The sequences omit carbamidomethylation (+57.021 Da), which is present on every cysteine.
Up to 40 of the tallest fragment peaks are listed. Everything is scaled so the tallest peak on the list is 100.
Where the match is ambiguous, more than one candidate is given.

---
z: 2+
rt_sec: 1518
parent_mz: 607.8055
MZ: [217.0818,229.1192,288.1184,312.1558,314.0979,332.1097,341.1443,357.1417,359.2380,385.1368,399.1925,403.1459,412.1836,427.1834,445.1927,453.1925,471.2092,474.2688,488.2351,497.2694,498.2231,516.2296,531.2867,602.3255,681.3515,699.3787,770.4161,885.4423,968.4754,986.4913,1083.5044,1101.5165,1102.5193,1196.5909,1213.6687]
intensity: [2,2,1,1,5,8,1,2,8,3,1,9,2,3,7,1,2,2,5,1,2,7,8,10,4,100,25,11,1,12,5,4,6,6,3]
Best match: IDTDAPAGDALR 99%
PTMs: none
Molecular formula: C50H83N15O20
Calculated monoisotopic mass: 1213.5939 Da
Matched intensity: 92%
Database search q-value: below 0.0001
From protein: N-formimino-L-glutamate deiminase (CCNA_01012, A0A0H3C6Y1)
Position in protein: 41-52
Species: Caulobacter vibrioides
Observed mass: 1213.596 Da
Peak annotations:
y3	359.2380
y4	474.2688
y5	531.2867
y6	602.3255
y7	699.3787
y8	770.4161
y9	885.4423
y10	986.4913
y11	1101.5165
b2	229.1192
b4	445.1927
b5	516.2296
y10-H2O	968.4754
y11-H2O	1083.5044
b3-H2O	312.1558
b4-H2O	427.1834
b5-H2O	498.2231
a5	488.2351
DT internal	217.0818
TDA internal	288.1184
DTD-H2O internal	314.0979
DTD internal	332.1097
PAGD internal	341.1443
DTDA internal	403.1459
PAGDA internal	412.1836
y11 isotope	1102.5193

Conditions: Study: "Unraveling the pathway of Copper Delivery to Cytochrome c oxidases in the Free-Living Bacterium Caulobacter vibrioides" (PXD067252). Derived from Caulobacter vibrioides NA1000. Experimental condition: strain: NA1000; material: whole cells. The digestion used trypsin. Spectra from timsTOF Pro.